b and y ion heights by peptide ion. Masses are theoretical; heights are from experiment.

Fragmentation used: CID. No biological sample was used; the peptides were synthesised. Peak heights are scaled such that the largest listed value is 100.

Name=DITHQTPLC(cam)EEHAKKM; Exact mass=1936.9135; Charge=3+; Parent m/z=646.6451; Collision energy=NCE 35
  229.118/9 = b2+
  239.146/9 = y4++
  278.153/30 = y2+
  307.676/9 = y5++
  330.166/8 = b3+
  348.669/2 = b6++
  372.197/6 = y6++
  397.196/8 = b7++
  406.248/13 = y3+
  436.718/4 = y7++
  453.738/6 = b8++
  467.225/19 = b4+
  477.285/15 = y4+
  516.734/15 = y8++
  533.753/9 = b9++
  573.276/13 = y9++
  595.283/49 = b5+
  598.274/17 = b10++
  614.344/79 = y5+
  621.802/32 = y10++
  662.796/11 = b11++
  672.326/68 = y11++
  696.331/36 = b6+
  731.325/30 = b12++
  736.355/26 = y12++
  743.387/13 = y6+
  766.844/28 = b13++
  793.384/8 = b7+
  804.885/89 = y13++
  830.891/100 = b14++
  855.409/89 = y14++
  872.429/15 = y7+
  894.939/36 = b15++
  906.468/19 = b8+
  911.951/4 = y15++
  1032.460/13 = y8+
  1066.499/11 = b9+
  1145.544/2 = y9+
  1195.541/9 = b10+
  1242.597/6 = y10+
  1324.584/9 = b11+
  1343.645/4 = y11+

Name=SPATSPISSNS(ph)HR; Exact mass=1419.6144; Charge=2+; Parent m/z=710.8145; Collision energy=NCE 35
  256.129/8 = b3+
  312.178/18 = y2+
  357.177/15 = b4+
  384.145/2 = y6++
  440.687/15 = y7++
  444.209/19 = b5+
  479.176/4 = y3+
  489.214/20 = y8++
  532.730/12 = y9++
  541.262/2 = b6+
  583.253/54 = y10++
  593.219/6 = y4+
  618.772/100 = y11++
  623.759/2 = b12++
  654.346/22 = b7+
  667.298/14 = y12++
  680.251/28 = y5+
  741.378/5 = b8+
  767.283/37 = y6+
  828.410/1 = b9+
  880.367/23 = y7+
  942.453/4 = b10+
  977.420/99 = y8+
  1064.452/31 = y9+
  1165.500/15 = y10+
  1236.537/2 = y11+
  1246.510/3 = b12+

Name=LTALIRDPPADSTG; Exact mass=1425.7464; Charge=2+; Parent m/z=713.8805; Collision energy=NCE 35
  264.119/2 = y3+
  286.176/5 = b3+
  379.146/2 = y4+
  399.260/9 = b4+
  450.183/1 = y5+
  512.344/8 = b5+
  524.811/3 = b10++
  547.236/15 = y6+
  571.296/3 = y11++
  582.325/16 = b11++
  606.815/7 = y12++
  625.841/37 = b12++
  644.289/79 = y7+
  657.338/3 = y13++
  668.445/43 = b6+
  676.364/37 = b13++
  759.316/30 = y8+
  783.472/100 = b7+
  880.525/20 = b8+
  915.417/32 = y9+
  977.578/2 = b9+
  1028.501/21 = y10+
  1048.615/21 = b10+
  1141.585/5 = y11+
  1163.642/18 = b11+
  1212.622/7 = y12+
  1250.674/6 = b12+

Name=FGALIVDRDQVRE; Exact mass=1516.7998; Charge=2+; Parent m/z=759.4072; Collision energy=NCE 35
  276.134/4 = b3+
  389.218/5 = b4+
  401.712/23 = y6++
  403.230/2 = y3+
  502.302/3 = b5+
  531.289/29 = y4+
  558.296/1 = b10++
  565.302/5 = y9++
  601.371/2 = b6+
  607.830/7 = b11++
  621.844/24 = y10++
  646.315/5 = y5+
  657.362/4 = y11++
  685.881/100 = b12++
  716.398/7 = b7+
  802.417/12 = y6+
  872.499/3 = b8+
  987.526/47 = b9+
  1115.584/4 = b10+
  1129.596/29 = y9+
  1214.653/4 = b11+
  1242.680/26 = y10+
  1370.739/1 = y12+

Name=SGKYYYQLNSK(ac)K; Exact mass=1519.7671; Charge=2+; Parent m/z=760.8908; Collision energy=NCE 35
  273.156/9 = b3+
  317.218/4 = y2+
  404.250/10 = y3+
  436.219/43 = b4+
  445.706/1 = b7++
  502.248/1 = b8++
  518.293/25 = y4+
  599.282/40 = b5+
  631.377/29 = y5+
  687.838/3 = b11++
  688.864/37 = y10++
  717.375/8 = y11++
  890.404/16 = b7+
  922.499/76 = y7+
  1003.488/21 = b8+
  1085.563/100 = y8+
  1117.531/11 = b9+
  1204.563/5 = b10+
  1248.626/89 = y9+
  1374.669/10 = b11+

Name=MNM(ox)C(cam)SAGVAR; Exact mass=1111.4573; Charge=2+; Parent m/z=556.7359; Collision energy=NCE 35
  175.119/15 = y1+
  246.091/78 = b2+
  345.224/13 = y3+
  360.677/2 = y7++
  393.126/29 = b3+
  402.246/65 = y4+
  434.194/100 = y8++
  473.283/35 = y5+
  491.216/80 = y9++
  640.189/5 = b5+
  711.226/11 = b6+
  720.346/93 = y7+
  768.247/2 = b7+
  867.316/78 = b8+
  938.353/16 = b9+
  981.424/15 = y9+

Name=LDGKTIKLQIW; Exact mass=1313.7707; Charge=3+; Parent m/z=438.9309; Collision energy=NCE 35
  205.097/35 = y1+
  229.118/8 = b2+
  318.181/5 = y2+
  378.734/2 = b7++
  400.755/2 = y6++
  414.235/2 = b4+
  499.306/12 = b9++
  515.282/2 = b5+
  543.837/32 = y9++
  555.848/100 = b10++
  559.324/4 = y4+
  601.351/19 = y10++
  628.366/16 = b6+
  687.419/2 = y5+
  869.545/2 = b8+
  997.604/3 = b9+

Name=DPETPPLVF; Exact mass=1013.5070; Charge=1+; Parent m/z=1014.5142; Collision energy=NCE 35
  475.292/2 = y4+
  572.344/93 = y5+
  637.283/1 = b6+
  673.392/19 = y6+
  750.367/15 = b7+
  802.435/1 = y7+
  849.435/100 = b8+
  899.487/2 = y8+

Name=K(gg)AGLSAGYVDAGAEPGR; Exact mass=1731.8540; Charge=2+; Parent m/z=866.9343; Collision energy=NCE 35
  314.182/14 = b2+
  329.193/67 = y3+
  371.204/7 = b3+
  386.683/1 = y8++
  431.725/2 = b8++
  436.217/1 = y9++
  458.236/23 = y4+
  484.288/39 = b4+
  517.749/2 = y10++
  529.273/8 = y5+
  546.259/2 = y11++
  571.320/23 = b5+
  574.291/1 = b11++
  586.294/40 = y6+
  625.294/3 = y13++
  642.357/40 = b6+
  657.331/100 = y7+
  681.836/3 = y14++
  699.378/15 = b7+
  702.841/5 = b14++
  710.347/5 = y15++
  745.865/3 = y16++
  772.358/72 = y8+
  779.878/2 = b16++
  871.427/6 = y9+
  961.510/41 = b9+
  1034.490/25 = y10+
  1076.537/47 = b10+
  1091.512/90 = y11+
  1147.574/23 = b11+
  1162.549/53 = y12+
  1204.596/7 = b12+
  1249.581/100 = y13+
  1275.633/23 = b13+
  1362.665/10 = y14+
  1404.675/64 = b14+
  1419.686/64 = y15+
  1490.723/7 = y16+
  1501.728/2 = b15+
  1558.750/2 = b16+